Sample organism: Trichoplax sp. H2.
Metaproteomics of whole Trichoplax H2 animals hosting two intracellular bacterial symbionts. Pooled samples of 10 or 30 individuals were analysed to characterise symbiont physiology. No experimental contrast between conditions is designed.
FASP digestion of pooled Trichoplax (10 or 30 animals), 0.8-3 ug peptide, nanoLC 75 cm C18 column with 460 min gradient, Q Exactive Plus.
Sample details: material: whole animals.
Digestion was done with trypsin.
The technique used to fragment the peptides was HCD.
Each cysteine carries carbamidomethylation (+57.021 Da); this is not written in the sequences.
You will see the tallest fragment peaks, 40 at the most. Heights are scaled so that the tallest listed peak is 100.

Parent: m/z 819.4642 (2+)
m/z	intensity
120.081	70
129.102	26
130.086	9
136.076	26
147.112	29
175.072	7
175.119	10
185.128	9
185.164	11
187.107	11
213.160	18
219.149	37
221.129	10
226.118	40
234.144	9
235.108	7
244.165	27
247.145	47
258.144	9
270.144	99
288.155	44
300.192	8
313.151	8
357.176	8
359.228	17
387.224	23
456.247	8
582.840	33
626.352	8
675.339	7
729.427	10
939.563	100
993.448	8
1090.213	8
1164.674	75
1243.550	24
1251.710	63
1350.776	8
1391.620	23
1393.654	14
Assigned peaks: y1 +K (147.112), y6 (729.427), y8 +PL (939.563), y10 +PQ (1164.674), y10²⁺ (582.840), y11 +S (1251.710), y11²⁺ (626.352), y12 +V (1350.776), b2 +SS (175.072), b3 +L (288.155), b4 +V (387.224), y1-H2O (129.102), y1-NH3 (130.086), y2-NH3 (258.144), b3-H2O (270.144), b5-H2O (456.247), a4 (359.228), LV-CO internal (185.164), VS internal (187.107), LV internal (213.160), PQ internal (226.118), SLV internal (300.192), SPQ internal (313.151)
Possible identities:
1) SSLVSPQPLLQNVQK	0.99
Mods: none
Formula: C72H124N20O23
Precursor error: -0.6 ppm
Share of listed intensity explained: 66%
Bonds covered: 7 of 14
From protein: Uncharacterized protein (TRIADDRAFT_21854, B3RPX7)
Observed mass: 1636.914 Da